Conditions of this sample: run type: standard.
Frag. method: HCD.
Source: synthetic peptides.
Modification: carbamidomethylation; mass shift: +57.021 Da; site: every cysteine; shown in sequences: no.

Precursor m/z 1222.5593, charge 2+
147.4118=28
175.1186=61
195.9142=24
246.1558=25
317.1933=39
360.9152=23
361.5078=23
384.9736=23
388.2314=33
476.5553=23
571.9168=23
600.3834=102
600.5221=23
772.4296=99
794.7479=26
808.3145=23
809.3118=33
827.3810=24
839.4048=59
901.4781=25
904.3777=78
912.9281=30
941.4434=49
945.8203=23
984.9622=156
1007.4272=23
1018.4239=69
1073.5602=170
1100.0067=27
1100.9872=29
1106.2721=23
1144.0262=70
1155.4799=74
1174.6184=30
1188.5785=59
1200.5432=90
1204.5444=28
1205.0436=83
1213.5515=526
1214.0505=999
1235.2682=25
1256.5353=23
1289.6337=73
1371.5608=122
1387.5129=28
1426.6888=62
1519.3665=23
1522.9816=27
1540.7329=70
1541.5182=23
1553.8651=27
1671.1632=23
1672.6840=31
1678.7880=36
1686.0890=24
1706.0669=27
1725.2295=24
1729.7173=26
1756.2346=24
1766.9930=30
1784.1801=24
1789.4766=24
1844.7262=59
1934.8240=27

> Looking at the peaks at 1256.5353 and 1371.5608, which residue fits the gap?
For a gap of 115.0255, the match is aspartate (D), with residue mass 115.0269.

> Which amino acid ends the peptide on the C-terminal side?
Arginine, written R.

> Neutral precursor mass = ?
Using (m/z − 1.00728) × 2, the mass is 2443.104 Da.

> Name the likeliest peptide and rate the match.
SASTESGFHNHTDTAEGDVIAAAR [very high, 99%]

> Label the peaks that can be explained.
{"y1": 175.1186, "y2": 246.1558, "y3": 317.1933, "y4": 388.2314, "y6": 600.3834, "y8": 772.4296, "y9": 901.4781, "y11": 1073.5602, "y12": 1188.5785, "y13": 1289.6337, "y14": 1426.6888, "y15": 1540.7329, "y16^2": 839.4048, "y17^2": 912.9281, "y18^2": 941.4434, "y19^2": 984.9622, "y21^2": 1100.0067, "b9": 904.3777, "b10": 1018.4239, "b11": 1155.4799, "b12": 1256.5353, "b13": 1371.5608, "b16": 1672.6840, "b17": 1729.7173, "b18": 1844.7262, "precursor-H2O^2": 1213.5515, "precursor-NH3^2": 1214.0505}

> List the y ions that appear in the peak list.
y1, y2, y3, y4, y6, y8, y9, y11, y12, y13, y14, y15, y16, y17, y18, y19 and y21.

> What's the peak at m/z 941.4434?
m/z 941.4434 is y18^2: the last 18 residues (GFHNHTDTAEGDVIAAAR), charge 2+.

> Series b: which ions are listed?
b9, b10, b11, b12, b13, b16, b17 and b18.

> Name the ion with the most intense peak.
m/z: 1214.0505 | Ion: precursor-NH3^2 | Description: the whole peptide after loss of ammonia